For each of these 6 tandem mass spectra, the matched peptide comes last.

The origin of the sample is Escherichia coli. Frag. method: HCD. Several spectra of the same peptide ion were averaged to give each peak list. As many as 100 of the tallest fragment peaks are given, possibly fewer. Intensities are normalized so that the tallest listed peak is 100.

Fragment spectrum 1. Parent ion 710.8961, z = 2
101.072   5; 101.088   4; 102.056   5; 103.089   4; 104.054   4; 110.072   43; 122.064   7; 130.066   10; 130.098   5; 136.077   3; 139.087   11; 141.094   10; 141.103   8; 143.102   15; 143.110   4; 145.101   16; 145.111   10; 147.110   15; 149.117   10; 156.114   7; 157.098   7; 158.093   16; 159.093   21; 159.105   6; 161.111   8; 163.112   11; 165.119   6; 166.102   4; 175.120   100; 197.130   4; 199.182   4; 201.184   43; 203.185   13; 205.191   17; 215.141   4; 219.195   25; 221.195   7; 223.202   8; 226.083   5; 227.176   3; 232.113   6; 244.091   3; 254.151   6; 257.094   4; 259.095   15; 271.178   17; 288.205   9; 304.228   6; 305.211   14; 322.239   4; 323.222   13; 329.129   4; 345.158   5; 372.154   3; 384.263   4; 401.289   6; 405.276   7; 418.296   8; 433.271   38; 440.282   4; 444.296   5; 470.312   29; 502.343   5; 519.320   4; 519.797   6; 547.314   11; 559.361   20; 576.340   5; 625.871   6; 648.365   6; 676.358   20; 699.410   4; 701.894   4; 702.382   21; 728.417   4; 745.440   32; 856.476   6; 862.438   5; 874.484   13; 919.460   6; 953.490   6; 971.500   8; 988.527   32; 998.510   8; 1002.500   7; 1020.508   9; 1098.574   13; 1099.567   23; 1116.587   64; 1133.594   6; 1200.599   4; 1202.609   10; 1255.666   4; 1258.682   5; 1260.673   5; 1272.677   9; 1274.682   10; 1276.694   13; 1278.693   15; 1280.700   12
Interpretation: (itraq8)-QNEWGTLLR - very strong, 99%
Formula: C56[13C]7H101N18[15N]O18 | Species: Escherichia coli | Order not shown by the fragments: none
Assigned peaks:
101.072  immonium Q
102.056  immonium E
158.093  y1-NH3
159.093  immonium W
175.120  y1
197.130  internal TL-H2O
199.182  internal LL-CO
215.141  internal TL
226.083  internal NE-H2O
227.176  internal LL
244.091  internal NE
271.178  y2-NH3
288.205  y2
305.211  tag ion
345.158  internal WGT
384.263  y3-NH3
401.289  y3
405.276  a1
433.271  b1
502.343  y4
519.320  a2
547.314  b2
559.361  y5
648.365  a3
676.358  b3
701.894  p-H2O^2
702.382  p-NH3^2
728.417  y6-NH3
745.440  y6
856.476  y7-H2O
862.438  b4
874.484  y7
919.460  b5
971.500  y8-NH3
988.527  y8
1002.500  b6-H2O
1020.508  b6
1116.587  b7-NH3
1133.594  b7

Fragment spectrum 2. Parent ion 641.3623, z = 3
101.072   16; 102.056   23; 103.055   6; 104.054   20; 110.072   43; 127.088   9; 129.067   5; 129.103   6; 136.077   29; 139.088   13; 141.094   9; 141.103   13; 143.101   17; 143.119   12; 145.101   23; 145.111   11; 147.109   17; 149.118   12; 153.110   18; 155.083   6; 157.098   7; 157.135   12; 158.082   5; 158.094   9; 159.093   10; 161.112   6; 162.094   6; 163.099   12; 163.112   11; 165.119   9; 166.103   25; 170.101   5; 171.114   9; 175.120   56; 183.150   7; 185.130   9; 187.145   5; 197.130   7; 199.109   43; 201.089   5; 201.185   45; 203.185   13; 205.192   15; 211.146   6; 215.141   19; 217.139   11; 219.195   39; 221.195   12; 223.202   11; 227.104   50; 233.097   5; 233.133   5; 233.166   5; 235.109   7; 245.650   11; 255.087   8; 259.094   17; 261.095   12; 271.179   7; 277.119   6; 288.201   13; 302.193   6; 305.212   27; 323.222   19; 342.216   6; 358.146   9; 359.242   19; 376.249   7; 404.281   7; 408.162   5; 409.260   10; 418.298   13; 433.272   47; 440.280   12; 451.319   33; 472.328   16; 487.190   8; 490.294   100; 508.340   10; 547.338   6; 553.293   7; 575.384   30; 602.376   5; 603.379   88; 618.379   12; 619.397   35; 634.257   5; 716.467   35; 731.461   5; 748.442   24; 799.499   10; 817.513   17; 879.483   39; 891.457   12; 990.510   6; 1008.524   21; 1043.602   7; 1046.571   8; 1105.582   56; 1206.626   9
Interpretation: (itraq8)-QGIITPEMEFIAIR - very strong, 99%
Formula: C80[13C]7H144N21[15N]O24S | Species: Escherichia coli | Order not shown by the fragments: none
Assigned peaks:
101.072  immonium Q
102.056  immonium E
104.054  immonium M
143.119  internal GI-CO
157.135  internal IA-CO
158.094  y1-NH3
171.114  internal GI
175.120  y1
185.130  internal IA
187.145  internal IT-CO
197.130  internal IT-H2O
199.109  internal TP
215.141  internal IT
227.104  internal PE
233.097  internal EM-CO
261.095  internal EM
271.179  y2-NH3
277.119  internal EF
288.201  y2
305.212  tag ion
342.216  y3-NH3
358.146  internal PEM
359.242  y3
408.162  internal MEF
433.272  b1
472.328  y4
487.190  internal PEME
490.294  b2
553.293  y9^2
575.384  a3
602.376  y5-NH3
603.379  b3
619.397  y5
634.257  internal PEMEF
716.467  b4
748.442  y6
799.499  b5-H2O
817.513  b5
879.483  y7
990.510  y8-H2O
1008.524  y8
1043.602  b7
1105.582  y9
1206.626  y10

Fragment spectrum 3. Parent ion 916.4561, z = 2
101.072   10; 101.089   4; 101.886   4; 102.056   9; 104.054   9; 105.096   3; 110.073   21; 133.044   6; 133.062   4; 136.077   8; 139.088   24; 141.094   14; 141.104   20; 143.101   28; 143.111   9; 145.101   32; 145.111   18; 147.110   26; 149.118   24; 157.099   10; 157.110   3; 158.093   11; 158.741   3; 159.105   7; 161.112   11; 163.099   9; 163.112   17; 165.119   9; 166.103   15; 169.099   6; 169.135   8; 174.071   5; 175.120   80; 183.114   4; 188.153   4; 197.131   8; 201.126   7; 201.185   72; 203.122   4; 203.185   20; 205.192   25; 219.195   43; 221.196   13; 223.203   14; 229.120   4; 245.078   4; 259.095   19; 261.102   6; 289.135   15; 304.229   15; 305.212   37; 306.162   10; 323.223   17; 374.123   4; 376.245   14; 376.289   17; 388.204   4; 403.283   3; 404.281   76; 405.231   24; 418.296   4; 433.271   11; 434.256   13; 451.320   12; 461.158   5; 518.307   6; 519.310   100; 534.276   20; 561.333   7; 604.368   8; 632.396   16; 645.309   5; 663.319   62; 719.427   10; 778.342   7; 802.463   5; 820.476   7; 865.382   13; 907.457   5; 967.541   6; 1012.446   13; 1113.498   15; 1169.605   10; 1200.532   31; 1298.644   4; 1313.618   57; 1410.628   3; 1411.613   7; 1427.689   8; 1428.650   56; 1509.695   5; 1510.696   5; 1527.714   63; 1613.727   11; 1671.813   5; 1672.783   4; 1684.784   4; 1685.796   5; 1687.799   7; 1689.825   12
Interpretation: (itraq8)-VDLSTFSDEEVMR - very strong, 99%
Formula: C71[13C]7H126N19[15N]O28S | Species: Escherichia coli | Order not shown by the fragments: none
Assigned peaks:
102.056  immonium E
104.054  immonium M
157.110  y1-H2O
158.093  y1-NH3
175.120  y1
183.114  internal LS-H2O
201.126  internal LS
229.120  internal DL
245.078  internal DE
259.095  internal EE
289.135  y2-NH3
305.212  tag ion
306.162  y2
374.123  internal DEE
376.289  a1
388.204  y3-NH3
404.281  b1
405.231  y3
461.158  internal SDEE
519.310  b2
534.276  y4
632.396  b3
645.309  y5-H2O
663.319  y5
719.427  b4
778.342  y6
802.463  b5-H2O
820.476  b5
865.382  y7
907.457  p-H2O^2
967.541  b6
1012.446  y8
1113.498  y9
1169.605  b8
1200.532  y10
1298.644  b9
1313.618  y11
1410.628  y12-H2O
1411.613  y12-NH3
1427.689  b10
1428.650  y12

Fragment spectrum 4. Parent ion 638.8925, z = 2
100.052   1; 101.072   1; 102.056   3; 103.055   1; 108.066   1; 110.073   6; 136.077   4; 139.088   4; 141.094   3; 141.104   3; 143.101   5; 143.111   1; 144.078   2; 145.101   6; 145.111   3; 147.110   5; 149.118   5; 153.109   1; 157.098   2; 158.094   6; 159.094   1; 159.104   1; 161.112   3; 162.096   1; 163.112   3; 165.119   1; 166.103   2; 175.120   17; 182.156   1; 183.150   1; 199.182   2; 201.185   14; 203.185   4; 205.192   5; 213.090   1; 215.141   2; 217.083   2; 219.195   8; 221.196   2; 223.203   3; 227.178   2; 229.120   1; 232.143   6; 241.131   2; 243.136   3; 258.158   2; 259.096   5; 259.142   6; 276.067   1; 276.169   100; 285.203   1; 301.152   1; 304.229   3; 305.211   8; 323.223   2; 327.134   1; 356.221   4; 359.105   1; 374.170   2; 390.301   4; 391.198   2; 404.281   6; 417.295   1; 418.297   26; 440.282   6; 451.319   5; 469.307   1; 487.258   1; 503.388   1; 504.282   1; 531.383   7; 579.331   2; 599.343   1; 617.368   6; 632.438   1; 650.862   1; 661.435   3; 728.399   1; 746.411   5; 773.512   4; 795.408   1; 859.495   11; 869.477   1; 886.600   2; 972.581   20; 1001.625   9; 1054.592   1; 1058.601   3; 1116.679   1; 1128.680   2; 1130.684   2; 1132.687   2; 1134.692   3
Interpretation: (itraq8)-LIELLDTR - very strong, 99%
Formula: C50[13C]7H101N14[15N]O17 | Species: Escherichia coli | Order not shown by the fragments: none
Assigned peaks:
102.056  immonium E
158.094  y1-NH3
159.094  y1-NH3 iso1
175.120  y1
199.182  internal LL-CO
215.141  internal IE-CO
217.083  internal DT
227.178  internal LL
229.120  internal LD
243.136  internal IE
258.158  y2-H2O
259.142  y2-NH3
276.169  y2
305.211  tag ion
356.221  internal IEL
374.170  y3-NH3
390.301  a1
391.198  y3
418.297  b1
469.307  internal IELL
487.258  y4-NH3
503.388  a2
504.282  y4
531.383  b2
617.368  y5
632.438  a3
728.399  y6-H2O
746.411  y6
773.512  b4
859.495  y7
886.600  b5
1001.625  b6

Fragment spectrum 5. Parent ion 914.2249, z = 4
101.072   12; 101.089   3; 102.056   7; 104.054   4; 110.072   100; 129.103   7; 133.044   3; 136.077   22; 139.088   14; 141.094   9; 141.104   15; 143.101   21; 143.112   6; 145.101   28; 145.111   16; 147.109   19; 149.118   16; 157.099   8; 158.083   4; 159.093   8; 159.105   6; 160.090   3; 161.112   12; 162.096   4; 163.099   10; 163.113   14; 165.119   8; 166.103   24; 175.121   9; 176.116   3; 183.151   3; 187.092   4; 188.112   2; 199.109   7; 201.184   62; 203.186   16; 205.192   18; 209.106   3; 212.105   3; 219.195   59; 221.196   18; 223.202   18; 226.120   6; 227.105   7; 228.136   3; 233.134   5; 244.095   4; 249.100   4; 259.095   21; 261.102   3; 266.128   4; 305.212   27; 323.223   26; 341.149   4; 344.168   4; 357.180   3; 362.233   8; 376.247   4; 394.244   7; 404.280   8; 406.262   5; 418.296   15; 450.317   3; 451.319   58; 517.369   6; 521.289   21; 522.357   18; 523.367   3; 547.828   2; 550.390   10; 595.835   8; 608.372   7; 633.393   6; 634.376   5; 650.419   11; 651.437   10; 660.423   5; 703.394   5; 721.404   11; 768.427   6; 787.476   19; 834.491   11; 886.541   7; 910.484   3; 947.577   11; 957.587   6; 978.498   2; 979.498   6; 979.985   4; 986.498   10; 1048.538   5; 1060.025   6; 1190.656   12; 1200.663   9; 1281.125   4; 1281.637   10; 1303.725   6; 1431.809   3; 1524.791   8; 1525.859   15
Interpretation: (itraq8)-TDLSLLNELQQHC(cam)DFPMVNHAVHQAK(itraq8) - very strong, 99%
Formula: C145[13C]14H253N45[15N]2O47S2 | Species: Escherichia coli | Order not shown by the fragments: N7-E8, Q11-H12, C13-D14, P16-N19
Assigned peaks:
101.072  immonium Q
102.056  immonium E
104.054  immonium M
110.072  immonium H
133.044  immonium C(cam)
305.212  tag ion
357.180  internal LNE
394.244  y4^2
406.262  b1
451.319  y1
521.289  b2
522.357  y2
523.367  y2 iso1
547.828  y7^2
633.393  y3-NH3
634.376  b3
650.419  y3
703.394  b4-H2O
721.404  b4
768.427  y11^2
787.476  y4
834.491  b5
886.541  y5
947.577  b6
957.587  y6
978.498  y22^3
979.498  y14^2
979.985  y14^2 iso1
986.498  b14^2
1060.025  b15^2
1190.656  b8
1303.725  b9
1431.809  b10

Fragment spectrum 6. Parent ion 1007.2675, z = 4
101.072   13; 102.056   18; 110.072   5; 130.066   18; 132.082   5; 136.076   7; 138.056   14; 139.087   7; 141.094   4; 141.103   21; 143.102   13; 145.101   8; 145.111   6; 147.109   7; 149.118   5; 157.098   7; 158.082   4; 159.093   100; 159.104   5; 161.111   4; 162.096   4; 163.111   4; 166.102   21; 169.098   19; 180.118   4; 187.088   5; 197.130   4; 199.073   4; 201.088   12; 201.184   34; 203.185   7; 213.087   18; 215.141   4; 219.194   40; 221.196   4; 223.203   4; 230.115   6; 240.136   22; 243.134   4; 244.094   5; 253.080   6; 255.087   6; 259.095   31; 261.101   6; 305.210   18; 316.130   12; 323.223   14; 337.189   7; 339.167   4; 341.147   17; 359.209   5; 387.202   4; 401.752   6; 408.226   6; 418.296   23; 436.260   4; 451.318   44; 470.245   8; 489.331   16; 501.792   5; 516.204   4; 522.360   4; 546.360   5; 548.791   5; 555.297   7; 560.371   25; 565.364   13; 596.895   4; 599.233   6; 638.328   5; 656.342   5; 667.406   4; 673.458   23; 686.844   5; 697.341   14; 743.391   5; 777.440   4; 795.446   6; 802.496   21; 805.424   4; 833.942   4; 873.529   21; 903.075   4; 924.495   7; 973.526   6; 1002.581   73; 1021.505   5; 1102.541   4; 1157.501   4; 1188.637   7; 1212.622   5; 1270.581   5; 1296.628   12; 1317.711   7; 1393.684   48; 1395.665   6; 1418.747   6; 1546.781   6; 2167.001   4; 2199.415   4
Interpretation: (itraq8)-LAAIEAEWETQ(deam)PAPAAFTLFGIPDQEEETNK(itraq8) - very strong, 99%
Formula: C168[13C]14H277N41[15N]2O59 | Species: Escherichia coli | Order not shown by the fragments: Q11-I22, D24-E26, E28-T29
Assigned peaks:
101.072  immonium Q
102.056  immonium E
141.103  internal PA-CO
159.093  immonium W
169.098  internal PA
197.130  internal TL-H2O
201.088  internal EA
213.087  internal PD
215.141  internal TL
240.136  internal APA
243.134  internal IE
244.094  internal DQ
259.095  internal EE
305.210  tag ion
316.130  internal EW
337.189  internal PAPA
341.147  internal PDQ
387.202  internal PAAF
408.226  internal PAPAA
418.296  b1
451.318  y1
489.331  b2
516.204  internal EAEW
555.297  internal PAPAAF
560.371  b3
565.364  y2
599.233  internal PDQEE
673.458  b4
697.341  y9^2
777.440  y4-H2O
795.446  y4
802.496  b5
873.529  b6
924.495  y5
1002.581  b7
1188.637  b8
1296.628  y8
1317.711  b9
1393.684  y9
1418.747  b10
1546.781  y11-NH3